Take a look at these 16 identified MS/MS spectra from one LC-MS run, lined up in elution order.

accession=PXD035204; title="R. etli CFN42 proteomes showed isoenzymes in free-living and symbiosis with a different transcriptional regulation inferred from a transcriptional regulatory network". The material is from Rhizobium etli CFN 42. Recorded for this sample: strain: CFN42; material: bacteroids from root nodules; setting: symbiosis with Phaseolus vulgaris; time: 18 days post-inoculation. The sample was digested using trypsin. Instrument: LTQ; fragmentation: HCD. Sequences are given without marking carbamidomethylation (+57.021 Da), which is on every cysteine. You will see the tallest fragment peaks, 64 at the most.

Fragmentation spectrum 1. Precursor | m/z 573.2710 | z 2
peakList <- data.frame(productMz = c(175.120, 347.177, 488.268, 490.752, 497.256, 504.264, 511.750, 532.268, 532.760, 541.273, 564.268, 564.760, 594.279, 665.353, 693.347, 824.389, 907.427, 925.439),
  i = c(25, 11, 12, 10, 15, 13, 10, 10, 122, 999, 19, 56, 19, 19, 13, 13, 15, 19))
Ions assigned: 175.120 (y1); 594.279 (b5); 693.347 (b6); 347.177 (b6²⁺); 824.389 (b7); 488.268 (y4-CH4SO); 925.439 (y8-CH4SO); 907.427 (b8-CH4SO); 665.353 (a6); 541.273 (p-CH4SO²⁺); 564.268 (p-H2O²⁺); 564.760 (p-NH3²⁺)
Top hit: RGNHEVMM[+15.9949]R (0.85) or RGNHEVM[+15.9949]MR (0.05)
Localization is not certain.
Explained intensity: 87%

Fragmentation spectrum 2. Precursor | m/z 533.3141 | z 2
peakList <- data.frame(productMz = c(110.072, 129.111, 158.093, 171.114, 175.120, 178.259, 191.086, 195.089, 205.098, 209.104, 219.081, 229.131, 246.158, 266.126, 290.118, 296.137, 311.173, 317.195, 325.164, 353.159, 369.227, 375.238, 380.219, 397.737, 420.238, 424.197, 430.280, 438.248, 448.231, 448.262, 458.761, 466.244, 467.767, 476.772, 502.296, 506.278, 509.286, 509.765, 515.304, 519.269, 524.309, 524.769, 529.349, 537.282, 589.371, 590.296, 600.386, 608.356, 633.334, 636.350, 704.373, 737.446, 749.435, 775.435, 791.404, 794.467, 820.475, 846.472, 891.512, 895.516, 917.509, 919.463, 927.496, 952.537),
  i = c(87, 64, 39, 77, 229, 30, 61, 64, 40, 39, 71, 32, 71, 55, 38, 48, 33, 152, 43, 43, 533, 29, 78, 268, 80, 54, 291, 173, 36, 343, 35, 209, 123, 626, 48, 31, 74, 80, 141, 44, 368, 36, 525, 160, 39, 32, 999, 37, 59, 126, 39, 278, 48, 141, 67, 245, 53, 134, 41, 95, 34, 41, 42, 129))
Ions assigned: 175.120 (y1); 246.158 (y2); 317.195 (y3); 430.280 (y4); 529.349 (y5); 600.386 (y6); 737.446 (y7); 369.227 (y7²⁺); 794.467 (y8); 397.737 (y8²⁺); 895.516 (y9); 448.262 (y9²⁺); 952.537 (y10); 476.772 (y10²⁺); 171.114 (b2); 466.244 (b5); 537.282 (b6); 636.350 (b7); 749.435 (b8); 820.475 (b9); 891.512 (b10); 158.093 (y1-NH3); 229.131 (y2-NH3); 467.767 (y10-H2O²⁺); 311.173 (b4-H2O); 448.231 (b5-H2O); 519.269 (b6-H2O); 438.248 (a5); 509.286 (a6); 608.356 (a7); 524.309 (p-H2O²⁺); 195.089 (int GH); 209.104 (int HA); 266.126 (int GHA); 296.137 (int TGH); 353.159 (int GTGH); 110.072 (immonium H)
Top hit: LGTGHAVLAAR (0.99)
Explained intensity: 81%
Probable second peptide in the scan: M[+15.9949]AAGETTVIR (2+), giving 219.081 (b2); 290.118 (b3); 589.371 (y5); 775.435 (y7); 846.472 (y8); 917.509 (y9)

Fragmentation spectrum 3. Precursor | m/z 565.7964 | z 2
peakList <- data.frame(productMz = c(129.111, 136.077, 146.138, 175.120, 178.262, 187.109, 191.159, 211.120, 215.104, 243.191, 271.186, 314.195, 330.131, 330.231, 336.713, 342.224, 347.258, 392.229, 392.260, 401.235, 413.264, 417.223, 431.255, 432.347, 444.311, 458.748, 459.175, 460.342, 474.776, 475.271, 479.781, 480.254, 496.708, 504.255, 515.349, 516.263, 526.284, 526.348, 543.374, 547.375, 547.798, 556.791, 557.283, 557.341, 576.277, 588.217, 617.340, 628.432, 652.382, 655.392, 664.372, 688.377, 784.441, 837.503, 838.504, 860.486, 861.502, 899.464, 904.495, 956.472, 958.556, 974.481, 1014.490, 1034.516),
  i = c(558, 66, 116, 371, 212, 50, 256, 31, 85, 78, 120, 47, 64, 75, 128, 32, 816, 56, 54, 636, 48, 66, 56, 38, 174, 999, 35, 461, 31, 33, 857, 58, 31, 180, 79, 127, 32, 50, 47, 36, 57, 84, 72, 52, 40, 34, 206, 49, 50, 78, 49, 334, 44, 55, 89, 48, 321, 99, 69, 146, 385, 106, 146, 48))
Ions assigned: 175.120 (y1); 543.374 (y4); 336.713 (y5²⁺); 401.235 (y6²⁺); 458.748 (y7²⁺); 516.263 (y8²⁺); 215.104 (b2); 330.131 (b3); 459.175 (b4); 588.217 (b5); 956.472 (b8); 314.195 (y2-NH3); 413.264 (y3-NH3); 526.348 (y4-NH3); 655.392 (y5-NH3); 784.441 (y6-NH3); 392.229 (y6-H2O²⁺); 899.464 (y7-NH3); 1014.490 (y8-NH3); 187.109 (a2); 556.791 (p-H2O²⁺); 557.283 (p-NH3²⁺)
Top hit: VDDEELVRR (0.99)
Explained intensity: 35%

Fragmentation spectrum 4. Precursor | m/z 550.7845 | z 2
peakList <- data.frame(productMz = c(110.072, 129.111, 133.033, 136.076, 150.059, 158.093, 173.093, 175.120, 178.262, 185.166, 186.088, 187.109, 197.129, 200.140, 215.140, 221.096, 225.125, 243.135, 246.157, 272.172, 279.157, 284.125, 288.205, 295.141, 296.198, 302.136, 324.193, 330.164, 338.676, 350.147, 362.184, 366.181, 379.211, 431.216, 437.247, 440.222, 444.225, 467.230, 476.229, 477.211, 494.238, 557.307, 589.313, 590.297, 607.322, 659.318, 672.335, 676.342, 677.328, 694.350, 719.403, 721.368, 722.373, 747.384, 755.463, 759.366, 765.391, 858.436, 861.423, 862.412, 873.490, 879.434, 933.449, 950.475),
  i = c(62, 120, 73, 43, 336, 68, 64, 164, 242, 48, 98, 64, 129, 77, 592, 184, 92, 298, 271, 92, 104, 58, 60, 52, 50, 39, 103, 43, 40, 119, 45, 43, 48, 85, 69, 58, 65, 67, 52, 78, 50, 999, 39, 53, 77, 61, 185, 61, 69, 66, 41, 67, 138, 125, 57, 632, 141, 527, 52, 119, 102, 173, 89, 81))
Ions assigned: 175.120 (y1); 246.157 (y2); 557.307 (y5); 279.157 (y5²⁺); 672.335 (y6); 759.366 (y7); 858.436 (y8); 243.135 (b2); 158.093 (y1-NH3); 225.125 (b2-H2O); 324.193 (b3-H2O); 722.373 (b7-H2O); 215.140 (a2); 187.109 (int VS); 197.129 (int PV); 284.125 (int VSD-H2O); 302.136 (int VSD)
Top hit: EIVSDPVDAR (0.99)
Explained intensity: 53%

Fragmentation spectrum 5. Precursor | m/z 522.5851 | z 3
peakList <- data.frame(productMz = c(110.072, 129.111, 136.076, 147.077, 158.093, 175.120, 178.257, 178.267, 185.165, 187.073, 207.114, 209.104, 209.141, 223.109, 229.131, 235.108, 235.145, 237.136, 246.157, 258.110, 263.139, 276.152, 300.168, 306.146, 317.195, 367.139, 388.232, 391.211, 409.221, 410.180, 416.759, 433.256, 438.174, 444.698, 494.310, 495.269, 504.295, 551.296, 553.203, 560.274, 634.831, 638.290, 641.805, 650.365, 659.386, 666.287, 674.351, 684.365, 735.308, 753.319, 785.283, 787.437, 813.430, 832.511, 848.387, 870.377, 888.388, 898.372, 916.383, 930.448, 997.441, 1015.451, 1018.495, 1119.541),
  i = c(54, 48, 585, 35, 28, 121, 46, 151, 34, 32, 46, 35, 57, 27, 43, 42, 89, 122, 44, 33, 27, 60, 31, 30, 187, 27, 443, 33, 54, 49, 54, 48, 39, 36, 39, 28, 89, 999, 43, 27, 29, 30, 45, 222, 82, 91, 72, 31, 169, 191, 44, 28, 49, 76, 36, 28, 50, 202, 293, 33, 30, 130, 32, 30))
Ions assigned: 175.120 (y1); 246.157 (y2); 317.195 (y3); 388.232 (y4); 551.296 (y5); 276.152 (y5²⁺); 650.365 (y6); 813.430 (y7); 367.139 (b4); 438.174 (b5); 553.203 (b6); 666.287 (b7); 753.319 (b8); 916.383 (b9); 1015.451 (b10); 158.093 (y1-NH3); 229.131 (y2-NH3); 300.168 (y3-NH3); 735.308 (b8-H2O); 898.372 (b9-H2O); 997.441 (b10-H2O); 410.180 (a5); 638.290 (a7); 888.388 (a9); 187.073 (int AD); 207.114 (int YA-CO); 209.104 (int HA); 235.108 (int YA); 235.145 (int YV-CO); 263.139 (int YV); 306.146 (int YAA); 110.072 (immonium H); 136.076 (immonium Y)
Top hit: GDGHADLSYVYAAAR (0.99)
Explained intensity: 75%

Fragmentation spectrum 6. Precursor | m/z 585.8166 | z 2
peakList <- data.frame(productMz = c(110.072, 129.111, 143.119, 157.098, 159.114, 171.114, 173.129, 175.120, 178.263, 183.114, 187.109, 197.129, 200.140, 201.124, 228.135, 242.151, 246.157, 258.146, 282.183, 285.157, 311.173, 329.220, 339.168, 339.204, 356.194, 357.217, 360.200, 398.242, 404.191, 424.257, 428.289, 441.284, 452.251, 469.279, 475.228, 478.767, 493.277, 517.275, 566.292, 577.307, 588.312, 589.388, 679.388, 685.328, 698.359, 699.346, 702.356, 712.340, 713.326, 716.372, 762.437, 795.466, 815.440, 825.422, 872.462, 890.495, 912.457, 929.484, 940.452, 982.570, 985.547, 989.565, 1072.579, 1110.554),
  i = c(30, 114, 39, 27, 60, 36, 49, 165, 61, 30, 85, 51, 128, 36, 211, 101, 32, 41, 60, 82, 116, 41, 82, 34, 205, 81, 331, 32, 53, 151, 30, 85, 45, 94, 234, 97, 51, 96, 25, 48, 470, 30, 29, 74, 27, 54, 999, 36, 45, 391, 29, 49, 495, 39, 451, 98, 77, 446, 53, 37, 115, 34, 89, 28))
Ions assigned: 175.120 (y1); 360.200 (y3); 475.228 (y4); 588.312 (y5); 702.356 (y6); 815.440 (y7); 929.484 (y8); 242.151 (b3); 356.194 (b4); 469.279 (b5); 685.328 (y6-NH3); 912.457 (y8-NH3); 339.168 (b4-NH3); 452.251 (b5-NH3); 566.292 (b6-NH3); 441.284 (a5); 577.307 (p-NH3²⁺); 143.119 (int GL-CO); 171.114 (int GL); 200.140 (int LN-CO); 228.135 (int LN); 285.157 (int GLN); 398.242 (int GLNI)
Top hit: AGLNINLDGQR (0.99)
Explained intensity: 60%

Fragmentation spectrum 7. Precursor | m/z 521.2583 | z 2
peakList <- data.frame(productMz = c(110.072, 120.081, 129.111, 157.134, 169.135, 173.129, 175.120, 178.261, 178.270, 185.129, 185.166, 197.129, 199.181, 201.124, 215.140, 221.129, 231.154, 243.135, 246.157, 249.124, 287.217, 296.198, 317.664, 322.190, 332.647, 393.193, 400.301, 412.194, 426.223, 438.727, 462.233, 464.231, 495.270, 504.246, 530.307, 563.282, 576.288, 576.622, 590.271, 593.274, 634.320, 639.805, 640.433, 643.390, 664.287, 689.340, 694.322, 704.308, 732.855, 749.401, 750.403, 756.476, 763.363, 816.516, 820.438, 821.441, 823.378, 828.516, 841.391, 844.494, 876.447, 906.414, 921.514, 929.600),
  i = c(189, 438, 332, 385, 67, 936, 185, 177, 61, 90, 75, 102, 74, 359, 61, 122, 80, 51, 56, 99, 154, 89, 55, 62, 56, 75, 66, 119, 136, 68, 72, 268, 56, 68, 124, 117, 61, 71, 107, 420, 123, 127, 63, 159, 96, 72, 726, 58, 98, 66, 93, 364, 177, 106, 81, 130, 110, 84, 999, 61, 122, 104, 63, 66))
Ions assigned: 175.120 (y1); 393.193 (y3); 464.231 (y4); 593.274 (y5); 694.322 (y6); 841.391 (y7); 201.124 (b2); 823.378 (y7-H2O); 412.194 (y7-H2O²⁺); 173.129 (a2); 221.129 (int FT-CO); 249.124 (int FT); 120.081 (immonium F)
Top hit: SLFTEAMSR (0.99)
Explained intensity: 47%

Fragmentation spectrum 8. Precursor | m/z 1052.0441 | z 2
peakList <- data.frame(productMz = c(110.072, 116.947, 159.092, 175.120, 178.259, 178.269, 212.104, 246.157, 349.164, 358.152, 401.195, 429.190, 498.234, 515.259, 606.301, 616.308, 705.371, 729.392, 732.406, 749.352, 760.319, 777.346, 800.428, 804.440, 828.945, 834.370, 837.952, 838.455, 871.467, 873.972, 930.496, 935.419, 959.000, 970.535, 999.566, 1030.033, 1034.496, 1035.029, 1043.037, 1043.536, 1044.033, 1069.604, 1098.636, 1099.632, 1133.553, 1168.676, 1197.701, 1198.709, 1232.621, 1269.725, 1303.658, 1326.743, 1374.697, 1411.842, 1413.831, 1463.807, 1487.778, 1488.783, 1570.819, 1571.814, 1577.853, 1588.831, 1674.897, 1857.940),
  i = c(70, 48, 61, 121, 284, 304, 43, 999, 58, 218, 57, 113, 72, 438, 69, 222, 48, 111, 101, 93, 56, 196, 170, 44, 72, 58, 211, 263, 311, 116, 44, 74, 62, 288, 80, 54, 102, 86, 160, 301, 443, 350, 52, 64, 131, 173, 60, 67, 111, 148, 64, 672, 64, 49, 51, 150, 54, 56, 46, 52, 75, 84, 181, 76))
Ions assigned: 175.120 (y1); 246.157 (y2); 515.259 (y5); 616.308 (y6); 729.392 (y7); 800.428 (y8); 871.467 (y9); 970.535 (y10); 1069.604 (y11); 1168.676 (y12); 1269.725 (y13); 1326.743 (y14); 1463.807 (y15); 732.406 (y15²⁺); 1577.853 (y16); 1674.897 (y17); 837.952 (y17²⁺); 930.496 (y19²⁺); 959.000 (y20²⁺); 358.152 (b3); 429.190 (b4); 777.346 (b7); 834.370 (b8); 935.419 (b9); 1133.553 (b11); 1232.621 (b12); 1303.658 (b13); 1374.697 (b14); 1487.778 (b15); 1588.831 (b16); 1857.940 (b19); 498.234 (y5-NH3); 828.945 (y17-H2O²⁺); 760.319 (b7-NH3); 1570.819 (b16-H2O); 1571.814 (b16-NH3); 401.195 (a4); 749.352 (a7); 1043.037 (p-H2O²⁺); 1043.536 (p-NH3²⁺); 212.104 (int PN); 349.164 (int PNH); 606.301 (int PNHGTV); 110.072 (immonium H); 159.092 (immonium W); 838.455 (y17²⁺+i); 1044.033 (p-NH3²⁺+i); 1488.783 (b15+i)
Top hit: WGNAPNHGTVVVAALTPGDAR (0.99)
Explained intensity: 84%

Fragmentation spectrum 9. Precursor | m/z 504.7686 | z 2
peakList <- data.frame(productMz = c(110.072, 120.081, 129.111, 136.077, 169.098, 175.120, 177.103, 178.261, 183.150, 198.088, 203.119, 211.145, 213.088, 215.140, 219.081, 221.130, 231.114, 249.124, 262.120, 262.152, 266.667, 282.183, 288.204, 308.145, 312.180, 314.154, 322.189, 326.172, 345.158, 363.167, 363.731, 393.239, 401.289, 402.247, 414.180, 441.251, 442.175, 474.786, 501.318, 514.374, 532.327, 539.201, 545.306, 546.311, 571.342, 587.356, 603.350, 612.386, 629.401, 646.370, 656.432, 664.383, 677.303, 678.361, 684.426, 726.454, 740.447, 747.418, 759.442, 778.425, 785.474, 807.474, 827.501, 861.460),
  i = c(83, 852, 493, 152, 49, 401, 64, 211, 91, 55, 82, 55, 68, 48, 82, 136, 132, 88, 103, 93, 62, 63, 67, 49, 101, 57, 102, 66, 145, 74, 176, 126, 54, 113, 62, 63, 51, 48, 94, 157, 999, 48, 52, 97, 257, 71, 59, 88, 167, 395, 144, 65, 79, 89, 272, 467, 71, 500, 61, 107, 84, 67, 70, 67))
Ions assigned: 175.120 (y1); 322.189 (y2); 532.327 (y4); 266.667 (y4²⁺); 646.370 (y5); 747.418 (y6); 262.120 (b3); 363.167 (b4); 345.158 (b4-H2O); 120.081 (immonium F)
Top hit: GGFTNPLFR (0.99)
Explained intensity: 38%

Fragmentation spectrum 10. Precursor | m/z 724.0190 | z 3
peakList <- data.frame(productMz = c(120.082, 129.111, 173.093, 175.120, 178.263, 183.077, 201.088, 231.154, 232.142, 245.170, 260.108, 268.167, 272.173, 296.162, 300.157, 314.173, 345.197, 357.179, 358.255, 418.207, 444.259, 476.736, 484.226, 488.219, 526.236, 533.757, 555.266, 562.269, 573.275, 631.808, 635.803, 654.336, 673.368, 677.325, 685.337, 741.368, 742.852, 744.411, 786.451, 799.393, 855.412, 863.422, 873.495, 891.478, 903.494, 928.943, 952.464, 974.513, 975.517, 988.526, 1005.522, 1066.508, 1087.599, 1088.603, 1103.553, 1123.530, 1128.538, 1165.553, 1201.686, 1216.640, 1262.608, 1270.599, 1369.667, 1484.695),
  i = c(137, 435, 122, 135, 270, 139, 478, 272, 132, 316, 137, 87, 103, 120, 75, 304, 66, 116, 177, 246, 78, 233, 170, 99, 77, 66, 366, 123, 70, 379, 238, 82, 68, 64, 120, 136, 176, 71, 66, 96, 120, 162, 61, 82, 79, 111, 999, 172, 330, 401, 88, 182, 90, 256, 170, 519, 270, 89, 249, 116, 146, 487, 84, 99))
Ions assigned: 175.120 (y1); 232.142 (y2); 418.207 (y4); 555.266 (y5); 654.336 (y6); 741.368 (y7); 855.412 (y8); 952.464 (y9); 476.736 (y9²⁺); 1066.508 (y10); 533.757 (y10²⁺); 1123.530 (y11); 562.269 (y11²⁺); 1270.599 (y12); 635.803 (y12²⁺); 1369.667 (y13); 685.337 (y13²⁺); 1484.695 (y14); 742.852 (y14²⁺); 799.393 (y15²⁺); 863.422 (y17²⁺); 928.943 (y18²⁺); 201.088 (b2); 314.173 (b3); 573.275 (b6); 183.077 (b2-H2O); 296.162 (b3-H2O); 484.226 (b5-H2O); 173.093 (a2); 260.108 (int MGA); 300.157 (int AID); 357.179 (int GAID); 120.082 (immonium F)
Top hit: EAIMGAIDVFGNPNSVHGEGR (0.99)
Explained intensity: 56%
Probable second peptide in the scan: SVPCNFVEIMPR (2+), giving 272.173 (y2); 744.411 (y6); 891.478 (y7); 1005.522 (y8); 1165.553 (y9); 1262.608 (y10)

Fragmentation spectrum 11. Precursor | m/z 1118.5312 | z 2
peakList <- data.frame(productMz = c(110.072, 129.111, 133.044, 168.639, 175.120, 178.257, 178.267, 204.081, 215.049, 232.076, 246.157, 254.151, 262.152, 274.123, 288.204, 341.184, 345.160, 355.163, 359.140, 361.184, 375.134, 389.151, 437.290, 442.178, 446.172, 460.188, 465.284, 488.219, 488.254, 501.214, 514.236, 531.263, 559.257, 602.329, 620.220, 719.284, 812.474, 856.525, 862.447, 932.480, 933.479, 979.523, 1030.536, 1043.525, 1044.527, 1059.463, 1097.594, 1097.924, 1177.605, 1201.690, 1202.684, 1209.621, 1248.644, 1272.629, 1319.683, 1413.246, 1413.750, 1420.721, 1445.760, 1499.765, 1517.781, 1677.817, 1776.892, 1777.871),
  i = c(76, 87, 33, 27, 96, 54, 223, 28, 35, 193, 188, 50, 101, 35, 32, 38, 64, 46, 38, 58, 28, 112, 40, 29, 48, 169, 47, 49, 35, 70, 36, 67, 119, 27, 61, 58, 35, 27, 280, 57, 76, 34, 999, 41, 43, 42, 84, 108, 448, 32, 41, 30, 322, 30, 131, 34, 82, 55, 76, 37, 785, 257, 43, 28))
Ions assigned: 175.120 (y1); 246.157 (y2); 361.184 (y3); 602.329 (y5); 862.447 (y7); 933.479 (y8); 1030.536 (y9); 1177.605 (y10); 1248.644 (y11); 1319.683 (y12); 1420.721 (y13); 1517.781 (y14); 1677.817 (y15); 1776.892 (y16); 232.076 (b2); 345.160 (b3); 460.188 (b4); 559.257 (b5); 719.284 (b6); 1059.463 (b10); 1499.765 (y14-H2O); 442.178 (b4-H2O); 204.081 (a2); 531.263 (a5); 274.123 (int CL); 341.184 (int PTAA); 359.140 (int CPT); 375.134 (int DVC); 389.151 (int CLD); 488.219 (int CLDV); 488.254 (int PTAAF); 133.044 (immonium C(cam))
Top hit: ACLDVCPTAAFPAPYQIDAR (0.99)
Explained intensity: 73%

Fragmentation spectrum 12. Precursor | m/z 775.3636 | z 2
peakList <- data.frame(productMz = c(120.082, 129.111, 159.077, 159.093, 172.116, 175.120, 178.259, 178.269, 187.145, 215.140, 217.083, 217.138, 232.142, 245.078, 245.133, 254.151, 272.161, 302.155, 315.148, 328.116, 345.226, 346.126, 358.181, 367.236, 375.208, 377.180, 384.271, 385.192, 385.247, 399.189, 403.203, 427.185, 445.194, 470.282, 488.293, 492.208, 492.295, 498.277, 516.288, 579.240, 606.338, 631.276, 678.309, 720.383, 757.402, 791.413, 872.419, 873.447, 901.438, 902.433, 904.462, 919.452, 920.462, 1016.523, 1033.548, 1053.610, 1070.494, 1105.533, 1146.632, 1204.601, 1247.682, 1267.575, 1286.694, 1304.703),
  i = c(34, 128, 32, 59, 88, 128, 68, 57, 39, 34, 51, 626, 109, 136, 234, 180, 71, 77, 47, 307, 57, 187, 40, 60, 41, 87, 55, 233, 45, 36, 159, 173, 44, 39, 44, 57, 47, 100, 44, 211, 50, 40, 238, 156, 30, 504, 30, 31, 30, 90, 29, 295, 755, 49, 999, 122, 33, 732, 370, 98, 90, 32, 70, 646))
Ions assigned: 175.120 (y1); 377.180 (y3); 492.208 (y4); 579.240 (y5); 678.309 (y6); 919.452 (y8); 1105.533 (y9); 1204.601 (y10); 245.078 (b2); 346.126 (b3); 445.194 (b4); 631.276 (b5); 872.419 (b7); 901.438 (y8-H2O); 902.433 (y8-NH3); 328.116 (b3-H2O); 427.185 (b4-H2O); 217.083 (a2); 159.093 (immonium W)
Top hit: DETVWQLVSDSDR (0.99)
Explained intensity: 31%
Probable second peptide in the scan: MIGTILEANNFLGR (2+), giving 232.142 (y2); 245.133 (b2); 302.155 (b3); 345.226 (y3); 403.203 (b4); 492.295 (y4); 516.288 (b5); 606.338 (y5); 720.383 (y6); 920.462 (y8); 1033.548 (y9); 1146.632 (y10); 1247.682 (y11); 1304.703 (y12)

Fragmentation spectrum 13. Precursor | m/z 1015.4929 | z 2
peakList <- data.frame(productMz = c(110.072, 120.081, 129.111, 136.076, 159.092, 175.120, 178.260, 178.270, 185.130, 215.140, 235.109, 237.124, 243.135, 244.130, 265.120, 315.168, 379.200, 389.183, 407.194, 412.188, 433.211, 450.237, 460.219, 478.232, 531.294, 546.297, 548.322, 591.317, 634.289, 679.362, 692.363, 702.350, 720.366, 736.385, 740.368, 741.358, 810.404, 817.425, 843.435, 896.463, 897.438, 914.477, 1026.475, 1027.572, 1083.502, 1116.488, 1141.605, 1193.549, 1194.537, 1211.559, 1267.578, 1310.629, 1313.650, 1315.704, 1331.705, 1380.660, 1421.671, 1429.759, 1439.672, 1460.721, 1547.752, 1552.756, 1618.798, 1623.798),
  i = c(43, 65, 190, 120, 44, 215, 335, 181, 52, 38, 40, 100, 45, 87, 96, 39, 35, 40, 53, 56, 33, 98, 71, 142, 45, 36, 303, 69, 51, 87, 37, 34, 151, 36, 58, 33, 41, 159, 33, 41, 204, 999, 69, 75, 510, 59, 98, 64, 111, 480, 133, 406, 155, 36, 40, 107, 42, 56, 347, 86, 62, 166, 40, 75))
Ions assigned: 175.120 (y1); 548.322 (y4); 679.362 (y5); 810.404 (y6); 897.438 (y7); 1026.475 (y8); 1083.502 (y9); 1211.559 (y10); 1310.629 (y11); 1439.672 (y12); 1552.756 (y13); 1623.798 (y14); 244.130 (b3); 407.194 (b4); 478.232 (b5); 591.317 (b6); 720.366 (b7); 531.294 (y4-NH3); 1193.549 (y10-H2O); 1194.537 (y10-NH3); 1421.671 (y12-H2O); 389.183 (b4-H2O); 460.219 (b5-H2O); 702.350 (b7-H2O); 379.200 (a4); 450.237 (a5); 692.363 (a7); 185.130 (int AL); 215.140 (int LE-CO); 235.109 (int YA); 243.135 (int LE); 136.076 (immonium Y)
Top hit: SGVYALEVQGESMMPLYR (0.99)
Explained intensity: 54%

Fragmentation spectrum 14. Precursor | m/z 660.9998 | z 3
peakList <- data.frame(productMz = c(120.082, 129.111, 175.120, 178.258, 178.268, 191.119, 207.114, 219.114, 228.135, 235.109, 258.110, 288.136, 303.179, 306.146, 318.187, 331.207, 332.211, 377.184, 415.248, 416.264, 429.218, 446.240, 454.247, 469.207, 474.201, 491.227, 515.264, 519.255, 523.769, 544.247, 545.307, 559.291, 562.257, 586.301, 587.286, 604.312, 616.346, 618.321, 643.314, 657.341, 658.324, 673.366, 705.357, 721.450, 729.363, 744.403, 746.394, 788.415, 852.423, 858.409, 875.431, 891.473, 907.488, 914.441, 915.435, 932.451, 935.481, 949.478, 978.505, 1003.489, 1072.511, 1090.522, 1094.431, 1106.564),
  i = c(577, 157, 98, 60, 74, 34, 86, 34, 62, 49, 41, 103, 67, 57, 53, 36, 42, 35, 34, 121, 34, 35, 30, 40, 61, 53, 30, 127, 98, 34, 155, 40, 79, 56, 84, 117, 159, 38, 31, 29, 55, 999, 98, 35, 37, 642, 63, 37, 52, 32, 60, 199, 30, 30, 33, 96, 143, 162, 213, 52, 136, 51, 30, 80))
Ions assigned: 175.120 (y1); 303.179 (y2); 416.264 (y3); 545.307 (y4); 616.346 (y5); 673.366 (y6); 744.403 (y7); 891.473 (y8); 446.240 (y8²⁺); 978.505 (y9); 1106.564 (y11); 559.291 (y17³⁺); 306.146 (b3); 377.184 (b4); 491.227 (b5); 604.312 (b6); 875.431 (b9); 932.451 (b10); 1003.489 (b11); 1090.522 (b12); 288.136 (b3-H2O); 474.201 (b5-NH3); 586.301 (b6-H2O); 587.286 (b6-NH3); 657.341 (b7-H2O); 658.324 (b7-NH3); 729.363 (b8-NH3); 858.409 (b9-NH3); 914.441 (b10-H2O); 1072.511 (b12-H2O); 191.119 (int FA-CO); 207.114 (int SF-CO); 219.114 (int FA); 228.135 (int NI); 235.109 (int SF); 258.110 (int AEG); 120.082 (immonium F)
Top hit: ASFANIAAEGASFAGAELQR (0.99)
Explained intensity: 74%

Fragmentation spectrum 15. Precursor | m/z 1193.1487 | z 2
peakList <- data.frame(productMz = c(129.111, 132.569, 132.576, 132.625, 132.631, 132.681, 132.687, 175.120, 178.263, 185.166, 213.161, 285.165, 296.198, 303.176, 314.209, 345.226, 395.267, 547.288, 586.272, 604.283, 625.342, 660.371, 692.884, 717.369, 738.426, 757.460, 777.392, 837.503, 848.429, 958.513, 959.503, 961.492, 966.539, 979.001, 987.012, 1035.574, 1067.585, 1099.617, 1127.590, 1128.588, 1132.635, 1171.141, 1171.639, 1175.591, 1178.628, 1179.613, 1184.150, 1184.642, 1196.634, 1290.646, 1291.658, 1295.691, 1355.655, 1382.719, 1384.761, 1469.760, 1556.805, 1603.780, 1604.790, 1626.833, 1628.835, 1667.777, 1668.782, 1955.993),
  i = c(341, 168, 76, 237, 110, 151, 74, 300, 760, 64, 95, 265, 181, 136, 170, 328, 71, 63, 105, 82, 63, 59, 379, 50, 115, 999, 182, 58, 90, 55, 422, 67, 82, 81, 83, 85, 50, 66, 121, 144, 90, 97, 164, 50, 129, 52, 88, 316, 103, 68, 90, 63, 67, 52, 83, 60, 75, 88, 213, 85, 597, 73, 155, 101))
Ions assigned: 175.120 (y1); 345.226 (y3); 757.460 (y7); 1099.617 (y10); 1384.761 (y12); 692.884 (y12²⁺); 987.012 (y17²⁺); 213.161 (b2); 314.209 (b3); 1628.835 (b14); 1955.993 (y17-NH3); 296.198 (b3-H2O); 395.267 (b4-H2O); 1382.719 (b12-H2O); 185.166 (a2); 1184.150 (p-H2O²⁺); 1184.642 (p-NH3²⁺)
Top hit: LVTVPYVNDRENLDGLLEAVR (0.90)
Explained intensity: 40%

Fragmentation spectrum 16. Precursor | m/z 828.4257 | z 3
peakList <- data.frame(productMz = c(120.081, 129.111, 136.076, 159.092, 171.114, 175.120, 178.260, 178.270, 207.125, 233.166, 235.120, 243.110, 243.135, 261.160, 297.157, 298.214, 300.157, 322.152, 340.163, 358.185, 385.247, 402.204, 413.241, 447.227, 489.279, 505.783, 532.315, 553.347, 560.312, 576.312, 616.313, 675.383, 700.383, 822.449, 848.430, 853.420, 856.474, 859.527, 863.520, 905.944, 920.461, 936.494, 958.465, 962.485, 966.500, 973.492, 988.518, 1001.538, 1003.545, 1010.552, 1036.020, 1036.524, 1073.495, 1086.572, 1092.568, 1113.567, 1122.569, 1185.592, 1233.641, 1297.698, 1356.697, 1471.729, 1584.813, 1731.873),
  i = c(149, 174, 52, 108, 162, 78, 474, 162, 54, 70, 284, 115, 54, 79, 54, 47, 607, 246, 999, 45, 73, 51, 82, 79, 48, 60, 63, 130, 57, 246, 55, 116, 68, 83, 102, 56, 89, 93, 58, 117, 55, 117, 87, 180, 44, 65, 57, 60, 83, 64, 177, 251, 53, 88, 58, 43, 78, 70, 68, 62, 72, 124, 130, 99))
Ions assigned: 243.110 (y2); 340.163 (y3); 616.313 (y5); 958.465 (y9); 1073.495 (y10); 848.430 (y16²⁺); 905.944 (y17²⁺); 962.485 (y18²⁺); 1036.020 (y19²⁺); 1092.568 (y20²⁺); 1185.592 (y22²⁺); 171.114 (b2); 300.157 (b3); 413.241 (b4); 560.312 (b5); 1001.538 (b9); 1297.698 (b12); 322.152 (y3-H2O); 576.312 (b11-H2O²⁺); 385.247 (a4); 532.315 (a5); 207.125 (int PH-CO); 233.166 (int LF-CO); 235.120 (int PH); 243.135 (int EL); 261.160 (int LF); 297.157 (int PAQ); 447.227 (int GELF); 120.081 (immonium F); 136.076 (immonium Y); 1036.524 (y19²⁺+i)
Top hit: IGELFLDGRPAQIDGGLDYIPHS (0.99)
Explained intensity: 61%
Probable second peptide in the scan: GTSTGNRIWLFQFNGSPAQQWNFVSLSNR (4+), giving 175.120 (y1); 489.279 (y4); 675.383 (y6); 822.449 (y7); 936.494 (y8); 973.492 (b9); 1086.572 (b10); 1122.569 (y9); 1233.641 (b11)